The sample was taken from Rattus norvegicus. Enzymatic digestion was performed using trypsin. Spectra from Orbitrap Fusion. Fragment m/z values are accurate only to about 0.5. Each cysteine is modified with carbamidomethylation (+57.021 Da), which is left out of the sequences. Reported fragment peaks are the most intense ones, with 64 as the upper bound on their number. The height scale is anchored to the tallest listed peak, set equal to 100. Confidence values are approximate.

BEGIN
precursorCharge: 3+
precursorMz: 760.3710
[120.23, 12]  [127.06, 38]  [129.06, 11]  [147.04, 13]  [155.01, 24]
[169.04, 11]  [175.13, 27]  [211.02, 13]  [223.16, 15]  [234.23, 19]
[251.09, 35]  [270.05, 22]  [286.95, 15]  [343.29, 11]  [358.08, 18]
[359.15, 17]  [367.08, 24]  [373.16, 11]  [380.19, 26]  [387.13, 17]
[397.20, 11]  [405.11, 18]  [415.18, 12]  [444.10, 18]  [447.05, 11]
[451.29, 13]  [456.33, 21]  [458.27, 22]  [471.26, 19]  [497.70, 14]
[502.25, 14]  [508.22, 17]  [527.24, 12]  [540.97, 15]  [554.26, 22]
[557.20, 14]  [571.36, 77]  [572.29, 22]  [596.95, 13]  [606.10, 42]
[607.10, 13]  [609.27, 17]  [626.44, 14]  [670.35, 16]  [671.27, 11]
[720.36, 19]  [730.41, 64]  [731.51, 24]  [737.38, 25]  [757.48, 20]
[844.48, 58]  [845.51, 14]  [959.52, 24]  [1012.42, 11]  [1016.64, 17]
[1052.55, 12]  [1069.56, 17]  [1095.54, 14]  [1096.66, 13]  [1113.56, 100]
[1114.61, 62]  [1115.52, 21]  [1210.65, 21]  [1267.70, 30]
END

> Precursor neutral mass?
Multiplying (m/z − 1.00728) by 3 gives a neutral mass of 2278.091 Da.

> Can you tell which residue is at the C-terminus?
Residue: arginine (R).

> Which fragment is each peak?
y11 (1113.56), y5 (571.36), y11 iso1 (1114.61), y8 (844.48), y12(2+) (606.10), b2 (251.09), y13 (1267.70), y1 (175.13), b3 (380.19), b6 (737.38), y9 (959.52), y5 iso1 (572.29), y4-H2O (456.33), y12 (1210.65), y7 (757.48), b6-NH3 (720.36), b4 (508.22), y10 (1016.64), b5 (609.27), b9 (1069.56), y6 (670.35), a2 (223.16), y8 iso1 (845.51), y11(2+) (557.20), y11-H2O (1095.54), y12-H2O(2+) (596.95), b9-NH3 (1052.55), imm(F) (120.23), b8 (1012.42)

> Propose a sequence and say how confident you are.
#1 LHEQTQFQGPPGDSSVPAVER [99%]

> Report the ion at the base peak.
At m/z 1113.56 the ion is y11, which denotes the last 11 residues (PGDSSVPAVER), charge 1+.

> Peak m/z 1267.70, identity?
The peak at m/z 1267.70 comes from y13, that is, the last 13 residues (GPPGDSSVPAVER), charge 1+.

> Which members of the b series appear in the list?
b2, b3, b4, b5, b6, b8 and b9.